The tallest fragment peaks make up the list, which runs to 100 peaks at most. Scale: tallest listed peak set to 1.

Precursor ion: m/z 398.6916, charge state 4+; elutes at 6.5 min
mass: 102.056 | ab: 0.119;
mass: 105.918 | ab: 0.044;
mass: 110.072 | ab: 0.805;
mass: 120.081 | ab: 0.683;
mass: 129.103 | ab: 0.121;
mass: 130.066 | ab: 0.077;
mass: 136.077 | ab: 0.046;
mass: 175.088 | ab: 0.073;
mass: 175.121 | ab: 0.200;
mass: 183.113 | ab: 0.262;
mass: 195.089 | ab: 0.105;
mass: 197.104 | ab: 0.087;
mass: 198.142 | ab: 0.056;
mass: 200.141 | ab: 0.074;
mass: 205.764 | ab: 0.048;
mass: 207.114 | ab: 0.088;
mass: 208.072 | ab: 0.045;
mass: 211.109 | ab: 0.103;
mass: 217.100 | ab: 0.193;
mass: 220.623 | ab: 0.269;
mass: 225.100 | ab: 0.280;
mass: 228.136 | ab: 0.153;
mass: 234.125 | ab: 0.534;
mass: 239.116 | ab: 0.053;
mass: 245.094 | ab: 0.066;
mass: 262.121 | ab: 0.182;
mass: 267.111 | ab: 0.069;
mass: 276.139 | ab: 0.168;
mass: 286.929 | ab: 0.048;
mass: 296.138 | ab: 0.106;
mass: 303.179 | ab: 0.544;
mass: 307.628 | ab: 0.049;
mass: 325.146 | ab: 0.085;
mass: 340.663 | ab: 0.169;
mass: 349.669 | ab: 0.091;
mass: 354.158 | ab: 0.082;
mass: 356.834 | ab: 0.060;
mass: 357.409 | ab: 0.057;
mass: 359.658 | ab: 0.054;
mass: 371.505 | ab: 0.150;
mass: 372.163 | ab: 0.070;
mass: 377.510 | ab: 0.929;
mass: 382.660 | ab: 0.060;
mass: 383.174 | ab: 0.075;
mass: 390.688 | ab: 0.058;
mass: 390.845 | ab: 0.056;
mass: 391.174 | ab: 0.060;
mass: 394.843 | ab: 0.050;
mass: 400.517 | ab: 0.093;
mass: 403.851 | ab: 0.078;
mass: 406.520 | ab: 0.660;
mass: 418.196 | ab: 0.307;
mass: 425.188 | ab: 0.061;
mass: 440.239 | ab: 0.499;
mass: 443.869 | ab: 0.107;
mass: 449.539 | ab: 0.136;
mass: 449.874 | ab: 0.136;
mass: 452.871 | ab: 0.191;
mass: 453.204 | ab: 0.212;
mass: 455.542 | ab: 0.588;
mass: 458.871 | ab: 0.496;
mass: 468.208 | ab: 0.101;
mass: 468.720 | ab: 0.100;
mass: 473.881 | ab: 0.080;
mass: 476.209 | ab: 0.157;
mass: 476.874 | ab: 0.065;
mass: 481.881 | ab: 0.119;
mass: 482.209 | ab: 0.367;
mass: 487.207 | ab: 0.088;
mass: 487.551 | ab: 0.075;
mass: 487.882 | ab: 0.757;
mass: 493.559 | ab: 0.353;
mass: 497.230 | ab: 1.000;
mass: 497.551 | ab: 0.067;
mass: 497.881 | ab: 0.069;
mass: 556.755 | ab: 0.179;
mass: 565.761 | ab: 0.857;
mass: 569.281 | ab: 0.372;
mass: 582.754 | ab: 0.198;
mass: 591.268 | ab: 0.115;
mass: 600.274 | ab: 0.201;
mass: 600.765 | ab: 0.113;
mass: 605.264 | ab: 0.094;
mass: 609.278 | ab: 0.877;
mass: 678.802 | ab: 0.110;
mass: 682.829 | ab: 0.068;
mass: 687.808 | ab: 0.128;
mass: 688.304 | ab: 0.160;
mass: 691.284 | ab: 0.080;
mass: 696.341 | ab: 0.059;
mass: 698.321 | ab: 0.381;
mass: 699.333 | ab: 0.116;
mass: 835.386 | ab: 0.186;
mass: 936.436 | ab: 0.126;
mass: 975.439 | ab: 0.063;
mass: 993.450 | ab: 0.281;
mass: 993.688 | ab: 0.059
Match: LNFSHGTHEEHGAR
Est. probability: 0.99
PTMs: none
Molecular formula: C67H98N24O22
Share of listed intensity explained: 67%
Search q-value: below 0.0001
Taxon: Acididesulfobacillus acetoxydans
Annotation: 102.056 [imm E]; 110.072 [imm H]; 120.081 [imm F]; 175.121 [y1]; 195.089 [HG internal]; 197.104 [SH-CO internal]; 200.141 [a2]; 211.109 [b2-NH3]; 220.623 [y4++]; 225.100 [SH internal]; 228.136 [b2]; 234.125 [NF-CO internal]; 239.116 [TH internal]; 262.121 [NF internal]; 267.111 [HE internal]; 276.139 [y5-H2O++]; 296.138 [HGT internal]; 303.179 [y3]; 340.663 [y6-H2O++]; 349.669 [y6++]; 377.510 [y10+++]; 406.520 [y11+++]; 418.196 [y7++]; 440.239 [y4]; 449.539 [b12+++]; 449.874 [b12+++ iso1]; 455.542 [y12+++]; 468.720 [y8++]; 493.559 [y13+++]; 497.230 [y9++]; 556.755 [y10-H2O++]; 565.761 [y10++]; 569.281 [y5]; 600.274 [y11-H2O++]; 600.765 [y11-NH3++]; 609.278 [y11++]; 698.321 [y6]; 835.386 [y7]; 936.436 [y8]; 975.439 [y9-H2O]; 993.450 [y9]

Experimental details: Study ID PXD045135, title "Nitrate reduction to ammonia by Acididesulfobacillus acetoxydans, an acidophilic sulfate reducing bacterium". The sample is from Acididesulfobacillus acetoxydans. Sample conditions: strain: DSM 29876; material: cells; medium: anoxic basal medium with glycerol and yeast extract; time: mid-exponential phase; treatment: nitrate as electron acceptor (20 mM nitrate). The enzyme used for digestion was trypsin. Setup: Orbitrap Exploris 480, HCD.